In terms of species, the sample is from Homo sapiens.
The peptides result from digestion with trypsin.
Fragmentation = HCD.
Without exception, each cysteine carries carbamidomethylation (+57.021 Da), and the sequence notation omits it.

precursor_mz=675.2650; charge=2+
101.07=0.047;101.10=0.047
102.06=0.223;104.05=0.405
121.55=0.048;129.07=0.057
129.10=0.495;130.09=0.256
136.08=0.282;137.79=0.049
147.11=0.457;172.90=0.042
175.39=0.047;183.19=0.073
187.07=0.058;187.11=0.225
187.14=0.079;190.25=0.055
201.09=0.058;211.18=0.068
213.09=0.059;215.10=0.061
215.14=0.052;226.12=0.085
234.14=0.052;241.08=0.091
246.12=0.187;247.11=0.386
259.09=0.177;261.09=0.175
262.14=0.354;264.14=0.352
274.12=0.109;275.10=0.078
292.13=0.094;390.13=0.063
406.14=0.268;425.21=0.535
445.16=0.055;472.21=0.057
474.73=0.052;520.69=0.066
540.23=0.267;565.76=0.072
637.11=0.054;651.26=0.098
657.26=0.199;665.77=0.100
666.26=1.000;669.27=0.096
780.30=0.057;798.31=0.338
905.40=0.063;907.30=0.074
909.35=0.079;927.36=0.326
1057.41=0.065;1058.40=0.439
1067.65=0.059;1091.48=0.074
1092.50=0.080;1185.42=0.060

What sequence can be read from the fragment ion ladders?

The precursor m/z of 675.2650 at charge 2+ translates to a neutral mass of 1348.515 Da.

Stepping through the y ions from the C-terminus, beginning from water plus a proton (19.018):
y1 147.11: +128.09 = K
y2 262.14: +115.03 = D
y3 425.21: +163.07 = Y
y4 540.23: +115.02 = a mass that would fit D
y5 669.27: +129.04 = E
y6 798.31: +129.04 = E
y7 927.36: +129.05 = E
y8 1058.40: +131.04 = M
Taking the last y ion from MH+ leaves 291.12 = a gap that fits Q + Y (order open)

From these steps alone: {291.12}MEEE{115.02}YDK.

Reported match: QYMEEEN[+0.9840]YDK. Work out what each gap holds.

291.12 = QY (calculated 291.122)
115.02 = N[+0.9840] (calculated 115.027)
Its calculated mass is 1348.513 Da, and the precursor gives 1348.515.

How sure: secure, 99%
Ions assigned:
precursor-H2O++ 666.26
y3 425.21
y1-H2O 129.10
y1 147.11
y8 1058.40
imm(M) 104.05
y2 262.14
a2 264.14
y6 798.31
y7 927.36
imm(Y) 136.08
b3-NH3 406.14
y4 540.23
y1-NH3 130.09
imm(E) 102.06
EE internal 259.09
ME internal 261.09
b2-H2O 274.12
y5-H2O 651.26
y5 669.27
b2 292.13
EE-H2O internal 241.08
y7-H2O 909.35
b2-NH3 275.10
y8-H2O++ 520.69
MEE internal 390.13
b9-H2O 1185.42
y6-H2O 780.30
a1 101.07